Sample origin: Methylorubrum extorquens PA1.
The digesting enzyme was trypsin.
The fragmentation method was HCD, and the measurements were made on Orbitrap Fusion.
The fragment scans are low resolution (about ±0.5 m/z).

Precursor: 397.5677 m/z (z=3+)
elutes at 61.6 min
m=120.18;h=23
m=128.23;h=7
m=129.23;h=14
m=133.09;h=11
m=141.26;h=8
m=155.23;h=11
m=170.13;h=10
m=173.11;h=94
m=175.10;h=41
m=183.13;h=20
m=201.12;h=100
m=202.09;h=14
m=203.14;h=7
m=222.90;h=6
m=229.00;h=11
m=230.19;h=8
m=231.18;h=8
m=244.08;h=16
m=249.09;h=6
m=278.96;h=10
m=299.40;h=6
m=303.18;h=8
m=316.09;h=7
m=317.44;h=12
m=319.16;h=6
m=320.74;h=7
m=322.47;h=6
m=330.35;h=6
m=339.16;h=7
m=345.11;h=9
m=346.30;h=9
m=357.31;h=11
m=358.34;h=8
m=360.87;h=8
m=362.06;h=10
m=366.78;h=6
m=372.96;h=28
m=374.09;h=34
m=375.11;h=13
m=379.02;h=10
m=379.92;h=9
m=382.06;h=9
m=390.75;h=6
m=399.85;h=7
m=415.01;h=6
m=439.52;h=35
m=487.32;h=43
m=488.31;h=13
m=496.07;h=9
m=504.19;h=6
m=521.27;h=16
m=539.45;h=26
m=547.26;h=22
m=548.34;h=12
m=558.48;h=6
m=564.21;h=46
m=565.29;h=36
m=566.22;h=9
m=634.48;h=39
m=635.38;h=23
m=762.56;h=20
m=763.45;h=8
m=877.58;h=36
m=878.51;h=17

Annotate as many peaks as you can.
mz,ion
175.10,y(1) +R
303.18,y(2) +K
374.09,y(3) +A
487.32,y(4) +L
634.48,y(5) +F
762.56,y(6) +Q
382.06,y(6)^2
877.58,y(7) +D
439.52,y(7)^2
496.07,y(8)^2 +L
539.45,y(9)^2 +S
201.12,b(2) +LS
357.31,y(3)-NH3
183.13,b(2)-H2O
173.11,a(2)
120.18,Imm-F
488.31,y(4) M+1
763.45,y(6) M+1
878.51,y(7) M+1

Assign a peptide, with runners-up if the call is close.
LSLDQFLAKR
Conf.: very strong